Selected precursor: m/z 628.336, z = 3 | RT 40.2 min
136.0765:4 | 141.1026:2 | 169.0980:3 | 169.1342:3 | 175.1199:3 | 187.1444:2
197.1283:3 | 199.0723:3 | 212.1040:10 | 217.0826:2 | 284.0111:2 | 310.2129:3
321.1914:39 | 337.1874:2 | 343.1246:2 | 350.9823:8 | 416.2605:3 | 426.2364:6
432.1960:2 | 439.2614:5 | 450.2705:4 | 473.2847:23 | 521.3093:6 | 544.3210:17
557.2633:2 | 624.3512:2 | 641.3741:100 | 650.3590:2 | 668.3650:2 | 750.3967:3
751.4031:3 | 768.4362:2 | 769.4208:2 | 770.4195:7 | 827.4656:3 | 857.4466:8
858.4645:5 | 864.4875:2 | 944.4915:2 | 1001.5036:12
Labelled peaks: [(141.10, "internal-AP-28"), (169.10, "internal-AP"), (169.13, "internal-PV-28"), (175.12, "y1"), (197.13, "internal-PV"), (199.07, "internal-SE-18"), (212.10, "b3-18"), (217.08, "internal-SE"), (310.21, "internal-PVL"), (321.19, "y7(2+)"), (416.26, "y4"), (426.24, "b5"), (473.28, "y5"), (521.31, "b6-18"), (544.32, "y6"), (624.35, "y7-17"), (641.37, "y7"), (650.36, "b7-18"), (668.37, "b7"), (751.40, "b8-18"), (770.42, "y8"), (857.45, "y9"), (864.49, "b9-18"), (944.49, "y10"), (1001.50, "y11")]
First choice: ASAPVLETLGSSEPAGGALR (confident, 99%)
Mods: none; Molecular formula: C80H135N23O29; Cleavages seen: 11 of 19; Protein match: Seipin (BSCL2, Q96G97); Residues: 371-390; Measured neutral mass: 1881.986 Da; Order not fixed by the main ion series: A1-V5, L6-E7, T8-L9, G17-L19

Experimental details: The analysed material came from Homo sapiens. The peptide ions were fragmented by HCD.